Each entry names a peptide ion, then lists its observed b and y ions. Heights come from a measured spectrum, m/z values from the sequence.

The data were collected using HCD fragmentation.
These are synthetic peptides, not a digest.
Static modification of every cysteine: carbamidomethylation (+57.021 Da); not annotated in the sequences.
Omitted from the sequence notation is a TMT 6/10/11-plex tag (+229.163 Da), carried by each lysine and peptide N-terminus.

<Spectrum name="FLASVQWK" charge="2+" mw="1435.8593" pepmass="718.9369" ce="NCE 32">
<mzs>376.276 377.239 490.323 561.360 562.355 648.392 690.414 747.460 789.482 875.519 876.514 947.551 1060.635</mzs>
<intensities>88 100 86 66 91 51 75 52 26 57 85 68 49</intensities>
<assignment>"y1" "b1" "b2" "b3" "y2" "b4" "y3" "b5" "y4" "b6" "y5" "y6" "y7"</assignment>
</Spectrum>

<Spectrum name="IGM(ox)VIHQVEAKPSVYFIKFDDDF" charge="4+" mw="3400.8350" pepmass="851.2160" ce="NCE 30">
<mzs>166.086 281.113 343.254 400.276 448.765 512.794 547.311 561.001 562.328 622.362 626.850 638.327 646.380 655.385 658.235 662.368 709.739 719.858 758.762 759.464 796.457 836.114 840.997 861.435 881.800 896.523 915.543 919.495 952.518 964.566 982.574 1015.493 1040.064 1064.105 1075.582 1079.593 1128.578 1137.640 1140.104 1189.638 1253.667 1275.646 1322.197 1378.739 1438.709 1721.862</mzs>
<intensities>5 3 4 2 60 89 14 64 40 7 20 3 43 22 8 9 31 4 31 60 12 4 18 5 46 16 21 2 3 6 6 32 16 7 27 5 20 6 72 100 64 19 24 3 12 22</intensities>
<assignment>"y1" "y2" "b1" "b2" "b6 2+" "b7 2+" "b3" "b11 3+" "b8 2+" "b13 3+" "b9 2+" "y8 2+" "b4" "b14 3+" "y5" "b10 2+" "b15 3+" "y9 2+" "b16 3+" "b5" "b17 3+" "y17 3+" "b11 2+" "y12 2+" "y18 3+" "b6" "b18 3+" "y19 3+" "y20 3+" "b19 3+" "b14 2+" "y6" "y13 2+" "b15 2+" "y14 2+" "b22 3+" "y7" "b16 2+" "y15 2+" "y16 2+" "y17 2+" "y8" "y18 2+" "y19 2+" "y9" "y12"</assignment>
</Spectrum>

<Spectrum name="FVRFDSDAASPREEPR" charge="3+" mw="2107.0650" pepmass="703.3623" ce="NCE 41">
<mzs>175.119 272.172 316.708 377.239 392.209 401.214 447.755 476.307 506.762 530.257 548.785 584.303 607.792 619.822 632.408 663.338 783.411 789.915 854.436 894.503 967.484 1012.517 1096.562</mzs>
<intensities>51 100 3 15 3 4 18 9 21 4 24 9 4 5 2 6 2 2 2 6 4 2 9</intensities>
<assignment>"y1" "y2" "b3 2+" "b1" "y6 2+" "y3" "b5 2+" "b2" "y9 2+" "y4" "b7 2+" "b8 2+" "y11 2+" "b9 2+" "b3" "b10 2+" "y6" "b12 2+" "b13 2+" "b5" "b15 2+" "y9" "b7"</assignment>
</Spectrum>

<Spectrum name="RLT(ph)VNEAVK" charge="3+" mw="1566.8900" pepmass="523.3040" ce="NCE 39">
<mzs>193.639 250.181 340.688 376.276 386.271 447.244 475.344 511.765 546.381 547.284 675.424 789.467 888.535</mzs>
<intensities>20 8 11 100 9 12 67 12 54 4 20 15 11</intensities>
<assignment>"b1 2+" "b2 2+" "b3 2+" "y1" "b1" "b5 2+" "y2" "b6 2+" "y3" "b7 2+" "y4" "y5" "y6"</assignment>
</Spectrum>

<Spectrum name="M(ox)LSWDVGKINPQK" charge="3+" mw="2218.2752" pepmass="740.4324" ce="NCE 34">
<mzs>301.197 376.276 377.206 490.290 504.334 577.322 593.390 601.387 621.900 671.435 696.391 715.430 728.948 752.934 809.955 821.988 828.514 865.504 878.428 922.046</mzs>
<intensities>7 57 20 10 10 7 7 100 23 87 53 50 10 10 13 13 17 17 17 13</intensities>
<assignment>"y3 2+" "y1" "b1" "b2" "y2" "b3" "y6 2+" "y3" "y7 2+" "y8 2+" "b8 2+" "y4" "y9 2+" "b9 2+" "b10 2+" "y10 2+" "y5" "y11 2+" "b5" "y12 2+"</assignment>
</Spectrum>

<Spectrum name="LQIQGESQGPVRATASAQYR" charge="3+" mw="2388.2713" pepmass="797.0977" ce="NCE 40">
<mzs>175.119 338.182 343.254 466.241 471.313 537.278 584.397 624.310 638.841 695.347 702.871 712.456 746.387 761.931 769.477 796.395 810.908 839.419 847.973 867.432 883.492 898.520 903.448 927.008 959.990 962.526 985.552 1024.019 1026.555 1108.087 1113.610 1170.632</mzs>
<intensities>75 12 77 6 100 10 44 19 13 21 6 38 56 6 23 44 4 23 10 56 8 44 23 27 25 15 15 33 21 19 12 15</intensities>
<assignment>"y1" "y2" "b1" "y3" "b2" "y4" "b3" "y5" "y12 2+" "y6" "y13 2+" "b4" "y14 2+" "b12 2+" "b5" "y7" "y15 2+" "y16 2+" "b14 2+" "y8" "b15 2+" "b6" "y17 2+" "b16 2+" "y18 2+" "b17 2+" "b7" "y19 2+" "b18 2+" "b19 2+" "b8" "b9"</assignment>
</Spectrum>

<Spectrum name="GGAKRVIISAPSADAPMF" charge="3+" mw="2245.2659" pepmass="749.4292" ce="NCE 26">
<mzs>166.086 297.127 394.180 465.217 627.427 670.943 706.461 798.503 834.022 891.536 927.054 1041.101</mzs>
<intensities>3 7 54 5 2 1 7 3 5 54 100 3</intensities>
<assignment>"y1" "y2" "y3" "y4" "b8 2+" "b9 2+" "b10 2+" "b12 2+" "b13 2+" "b14 2+" "b15 2+" "b17 2+"</assignment>
</Spectrum>

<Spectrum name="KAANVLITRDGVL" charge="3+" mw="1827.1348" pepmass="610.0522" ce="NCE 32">
<mzs>132.102 231.170 294.218 329.736 365.255 422.276 471.810 528.352 559.320 584.895 587.428 635.418 660.367 773.452 799.493 843.545 849.027 886.536 942.614 985.604 1099.647 1170.684 1241.721</mzs>
<intensities>13 7 22 24 51 100 91 93 4 58 4 16 27 44 11 4 9 44 4 11 16 9 11</intensities>
<assignment>"y1" "y2" "b1 2+" "b2 2+" "b3 2+" "b4 2+" "b5 2+" "b6 2+" "y5" "b7 2+" "b1" "b8 2+" "y6" "y7" "b11 2+" "b4" "b12 2+" "y8" "b5" "y9" "y10" "y11" "y12"</assignment>
</Spectrum>